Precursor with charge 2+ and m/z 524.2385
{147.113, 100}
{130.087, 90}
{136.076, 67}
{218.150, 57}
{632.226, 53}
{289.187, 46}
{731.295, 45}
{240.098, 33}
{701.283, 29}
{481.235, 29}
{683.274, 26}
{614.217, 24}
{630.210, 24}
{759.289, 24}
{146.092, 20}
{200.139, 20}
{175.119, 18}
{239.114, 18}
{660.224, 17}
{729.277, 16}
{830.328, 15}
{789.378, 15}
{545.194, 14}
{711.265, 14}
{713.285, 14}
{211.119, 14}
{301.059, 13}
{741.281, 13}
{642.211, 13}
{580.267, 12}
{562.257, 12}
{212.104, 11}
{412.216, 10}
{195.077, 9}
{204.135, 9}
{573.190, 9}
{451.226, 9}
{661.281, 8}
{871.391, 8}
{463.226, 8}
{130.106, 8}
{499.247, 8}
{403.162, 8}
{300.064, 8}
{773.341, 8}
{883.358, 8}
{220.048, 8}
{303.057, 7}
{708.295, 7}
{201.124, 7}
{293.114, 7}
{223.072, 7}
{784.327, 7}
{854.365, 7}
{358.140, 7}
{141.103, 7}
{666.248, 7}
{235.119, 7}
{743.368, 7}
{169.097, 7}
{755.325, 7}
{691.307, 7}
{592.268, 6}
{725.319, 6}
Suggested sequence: QQYESVAAK with an aluminium ion in place of three protons (+23.958 Da); the site is not settled [good, 90%]
Neutral mass: 1046.462 Da
What each peak is:
  147.11 y_1
  218.15 y_2
  289.19 y_3
  573.19 b_4
  660.22 b_5
  759.29 b_6
  830.33 b_7
  130.09 y_1-NH3
  200.14 y_2-H2O
  201.12 y_2-NH3
  773.34 y_7-H2O
  239.11 b_2-H2O
  240.10 b_2-NH3
  403.16 b_3-NH3
  642.21 b_5-H2O
  741.28 b_6-H2O
  883.36 b_8-H2O
  545.19 a_4
  632.23 a_5
  731.30 a_6
  136.08 imm Y

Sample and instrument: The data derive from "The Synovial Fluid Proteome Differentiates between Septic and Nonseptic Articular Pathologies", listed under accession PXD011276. Derived from Equus caballus. Sample conditions: material: synovial fluid; health: healthy; collection: post mortem, abattoir; extract: ProteoMiner low-abundance protein enrichment, on-bead tryptic digest. Proteins were cut into peptides with trypsin. Which instrument? Q Exactive.